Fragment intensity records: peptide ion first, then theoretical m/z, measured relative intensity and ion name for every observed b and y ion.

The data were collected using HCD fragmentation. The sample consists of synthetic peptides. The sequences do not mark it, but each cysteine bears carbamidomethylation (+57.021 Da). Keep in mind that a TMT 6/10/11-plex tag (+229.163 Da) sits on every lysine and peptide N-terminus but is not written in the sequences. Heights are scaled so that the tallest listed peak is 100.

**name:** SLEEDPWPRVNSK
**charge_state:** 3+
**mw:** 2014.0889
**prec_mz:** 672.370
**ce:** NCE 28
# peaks
* 803.398 -> 30.0 <b5>
* 688.371 -> 1.0 <b4>
* 664.370 -> 1.0 <y9 2+>
* 606.856 -> 100.0 <y8 2+>
* 465.290 -> 1.0 <y6 2+>

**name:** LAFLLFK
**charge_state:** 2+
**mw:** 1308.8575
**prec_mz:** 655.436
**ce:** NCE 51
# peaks
* 787.528 -> 2.0 <b5>
* 749.512 -> 2.0 <y4>
* 674.444 -> 14.0 <b4>
* 636.428 -> 7.0 <y3>
* 561.360 -> 61.0 <b3>
* 523.344 -> 19.0 <y2>
* 414.291 -> 100.0 <b2>
* 376.276 -> 22.0 <y1>
* 343.254 -> 85.0 <b1>

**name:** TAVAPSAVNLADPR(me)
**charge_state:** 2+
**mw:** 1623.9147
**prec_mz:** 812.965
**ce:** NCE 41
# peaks
* 1040.594 -> 1.0 <b9>
* 926.551 -> 1.0 <b8>
* 827.482 -> 3.0 <b7>
* 756.445 -> 2.0 <b6>
* 572.361 -> 13.0 <b4>
* 501.323 -> 19.0 <b3>
* 402.255 -> 21.0 <b2>
* 331.218 -> 10.0 <b1>
* 286.187 -> 100.0 <y2>
* 189.135 -> 23.0 <y1>

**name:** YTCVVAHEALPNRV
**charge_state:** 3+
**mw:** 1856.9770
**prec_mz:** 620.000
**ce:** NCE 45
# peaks
* 1105.611 -> 4.0 <y10>
* 1006.543 -> 9.0 <y9>
* 935.506 -> 9.0 <y8>
* 923.486 -> 27.0 <b6>
* 852.449 -> 37.0 <b5>
* 798.447 -> 25.0 <y7>
* 753.380 -> 69.0 <b4>
* 669.404 -> 39.0 <y6>
* 654.312 -> 100.0 <b3>
* 630.816 -> 3.0 <b9 2+>
* 598.367 -> 11.0 <y5>
* 595.297 -> 5.0 <b8 2+>
* 553.309 -> 2.0 <y10 2+>
* 530.776 -> 6.0 <b7 2+>
* 494.281 -> 35.0 <b2>
* 485.283 -> 32.0 <y4>
* 468.257 -> 34.0 <y8 2+>
* 393.234 -> 27.0 <b1>
* 388.230 -> 2.0 <y3>
* 274.187 -> 4.0 <y2>
* 118.086 -> 2.0 <y1>

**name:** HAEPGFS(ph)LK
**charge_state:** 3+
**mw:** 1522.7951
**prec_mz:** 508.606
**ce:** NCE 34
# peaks
* 721.383 -> 21.0 <b5>
* 664.362 -> 1.0 <b4>
* 656.358 -> 7.0 <y3>
* 567.309 -> 100.0 <b3>
* 489.360 -> 24.0 <y2>
* 479.254 -> 12.0 <y6 2+>
* 438.266 -> 31.0 <b2>
* 376.276 -> 67.0 <y1>
* 367.229 -> 31.0 <b1>
* 361.195 -> 14.0 <b5 2+>
* 332.684 -> 21.0 <b4 2+>
* 284.158 -> 18.0 <b3 2+>
* 219.637 -> 4.0 <b2 2+>
* 184.118 -> 2.0 <b1 2+>

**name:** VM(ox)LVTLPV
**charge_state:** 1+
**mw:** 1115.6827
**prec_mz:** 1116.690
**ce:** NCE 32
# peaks
* 902.558 -> 62.0 <b6>
* 789.474 -> 100.0 <b5>
* 688.427 -> 67.0 <b4>
* 589.358 -> 44.0 <b3>
* 476.274 -> 29.0 <b2>
* 329.239 -> 30.0 <b1>
* 328.223 -> 2.0 <y3>
* 215.139 -> 9.0 <y2>

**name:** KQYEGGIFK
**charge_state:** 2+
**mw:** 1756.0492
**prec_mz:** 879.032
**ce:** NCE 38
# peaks
* 1381.788 -> 18.0 <b8>
* 1234.720 -> 29.0 <b7>
* 1170.636 -> 30.0 <y8>
* 1121.635 -> 34.0 <b6>
* 1064.614 -> 11.0 <b5>
* 1042.577 -> 29.0 <y7>
* 1007.593 -> 49.0 <b4>
* 878.550 -> 100.0 <b3>
* 750.471 -> 58.0 <y5>
* 715.487 -> 37.0 <b2>
* 693.450 -> 15.0 <y4>
* 691.398 -> 5.0 <b8 2+>
* 636.428 -> 11.0 <y3>
* 617.863 -> 10.0 <b7 2+>
* 587.428 -> 85.0 <b1>
* 523.344 -> 70.0 <y2>
* 376.276 -> 92.0 <y1>

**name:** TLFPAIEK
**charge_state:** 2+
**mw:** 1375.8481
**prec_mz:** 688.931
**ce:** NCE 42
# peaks
* 1046.645 -> 4.0 <y7>
* 1001.587 -> 2.0 <b7>
* 933.561 -> 11.0 <y6>
* 872.544 -> 4.0 <b6>
* 786.492 -> 60.0 <y5>
* 759.460 -> 14.0 <b5>
* 689.440 -> 30.0 <y4>
* 688.423 -> 3.0 <b4>
* 618.402 -> 21.0 <y3>
* 591.370 -> 53.0 <b3>
* 505.318 -> 36.0 <y2>
* 444.302 -> 97.0 <b2>
* 393.750 -> 1.0 <y5 2+>
* 376.276 -> 60.0 <y1>
* 331.218 -> 100.0 <b1>

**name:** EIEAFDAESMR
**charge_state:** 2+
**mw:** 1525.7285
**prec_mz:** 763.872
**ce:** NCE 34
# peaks
* 1221.584 -> 4.0 <b9>
* 1168.530 -> 16.0 <y10>
* 1134.552 -> 13.0 <b8>
* 1055.446 -> 13.0 <y9>
* 1005.509 -> 13.0 <b7>
* 934.472 -> 60.0 <b6>
* 926.404 -> 19.0 <y8>
* 855.367 -> 7.0 <y7>
* 819.445 -> 12.0 <b5>
* 708.298 -> 4.0 <y6>
* 672.377 -> 30.0 <b4>
* 601.339 -> 40.0 <b3>
* 593.271 -> 100.0 <y5>
* 472.297 -> 23.0 <b2>
* 393.191 -> 36.0 <y3>
* 359.213 -> 53.0 <b1>
* 306.159 -> 5.0 <y2>
* 175.119 -> 38.0 <y1>